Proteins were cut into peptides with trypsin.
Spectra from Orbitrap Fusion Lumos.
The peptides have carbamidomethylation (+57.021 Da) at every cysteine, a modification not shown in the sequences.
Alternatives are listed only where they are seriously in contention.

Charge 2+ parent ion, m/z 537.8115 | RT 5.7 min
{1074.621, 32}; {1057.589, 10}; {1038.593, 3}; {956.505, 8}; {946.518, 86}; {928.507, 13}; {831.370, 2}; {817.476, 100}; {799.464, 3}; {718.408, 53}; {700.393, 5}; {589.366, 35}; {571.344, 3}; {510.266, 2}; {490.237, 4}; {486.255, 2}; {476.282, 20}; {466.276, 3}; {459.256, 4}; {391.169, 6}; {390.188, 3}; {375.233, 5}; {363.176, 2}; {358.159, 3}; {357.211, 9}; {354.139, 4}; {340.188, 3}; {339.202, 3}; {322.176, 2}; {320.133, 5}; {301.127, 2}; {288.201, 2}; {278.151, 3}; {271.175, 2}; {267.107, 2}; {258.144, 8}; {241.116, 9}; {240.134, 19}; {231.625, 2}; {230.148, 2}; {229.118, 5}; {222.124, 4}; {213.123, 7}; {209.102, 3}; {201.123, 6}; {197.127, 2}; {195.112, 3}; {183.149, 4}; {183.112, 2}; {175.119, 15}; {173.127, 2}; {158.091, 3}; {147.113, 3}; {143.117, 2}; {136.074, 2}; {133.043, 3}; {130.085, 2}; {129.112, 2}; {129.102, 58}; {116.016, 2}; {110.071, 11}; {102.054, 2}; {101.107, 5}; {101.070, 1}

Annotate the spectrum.
a1 = 101.107, Imm-E = 102.054, Imm-R = 129.112, y1-NH3 = 158.091, int. SL-CO = 173.127, y1 = 175.119, int. SL-H2O = 183.112, int. SL = 201.123, int. EV = 229.118, a2 = 230.148, b2-H2O = 240.134, b2-NH3 = 241.116, b2 = 258.144, y2-NH3 = 271.175, y2 = 288.201, b3-H2O = 339.202, b3-NH3 = 340.188, b3 = 357.211, int. EVE = 358.159, y3 = 375.233, y4-NH3 = 459.256, y4 = 476.282, b4 = 486.255, y5 = 589.366, b6 = 700.393, y6 = 718.408, y7-H2O = 799.464, y7 = 817.476, y8-H2O = 928.507, y8 = 946.518

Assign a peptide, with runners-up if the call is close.
KEVEITSLR
Confidence in the match: 99%